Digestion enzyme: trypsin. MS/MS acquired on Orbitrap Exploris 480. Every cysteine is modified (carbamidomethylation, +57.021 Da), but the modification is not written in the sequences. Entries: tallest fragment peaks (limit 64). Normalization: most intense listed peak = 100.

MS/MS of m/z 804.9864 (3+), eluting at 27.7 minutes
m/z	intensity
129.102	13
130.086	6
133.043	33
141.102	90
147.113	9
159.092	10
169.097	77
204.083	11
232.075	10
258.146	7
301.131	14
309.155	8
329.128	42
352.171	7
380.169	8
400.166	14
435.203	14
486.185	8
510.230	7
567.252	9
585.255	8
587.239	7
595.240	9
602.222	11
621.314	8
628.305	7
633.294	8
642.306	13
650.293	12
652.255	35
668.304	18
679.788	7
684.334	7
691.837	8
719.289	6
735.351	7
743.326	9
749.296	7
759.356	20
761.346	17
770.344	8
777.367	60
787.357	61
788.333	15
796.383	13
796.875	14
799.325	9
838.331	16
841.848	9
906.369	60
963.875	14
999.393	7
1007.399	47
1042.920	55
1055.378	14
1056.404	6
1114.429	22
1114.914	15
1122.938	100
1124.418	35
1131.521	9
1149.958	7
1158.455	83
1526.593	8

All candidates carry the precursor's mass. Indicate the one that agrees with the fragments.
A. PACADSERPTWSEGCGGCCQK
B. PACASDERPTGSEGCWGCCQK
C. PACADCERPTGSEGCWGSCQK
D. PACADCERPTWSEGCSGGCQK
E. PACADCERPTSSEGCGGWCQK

B: PACASDERPTGSEGCWGCCQK. b and y ions matched in the spectrum: 17 for A, 19 for B, 9 for C, 9 for D and 9 for E.

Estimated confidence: near certain, 99%
Assigned peaks: 129.102 (y1-H2O+), 130.086 (y1-NH3+), 133.043 (Imm-C(cam)), 141.102 (a2+), 147.113 (y1+), 159.092 (Imm-W), 169.097 (b2+), 232.075 (int AC), 258.146 (y2-NH3+), 301.131 (a3+), 329.128 (b3+), 400.166 (b4+), 435.203 (y3+), 595.240 (y4+), 602.222 (b6+), 652.255 (y5+), 679.788 (b13++), 838.331 (y6+), 841.848 (y14++), 906.369 (y15++), 963.875 (y16++), 1007.399 (y17++), 1042.920 (y18++), 1055.378 (y8+), 1114.429 (y19-NH3++), 1122.938 (y19++), 1158.455 (y20++), 1526.593 (y13+)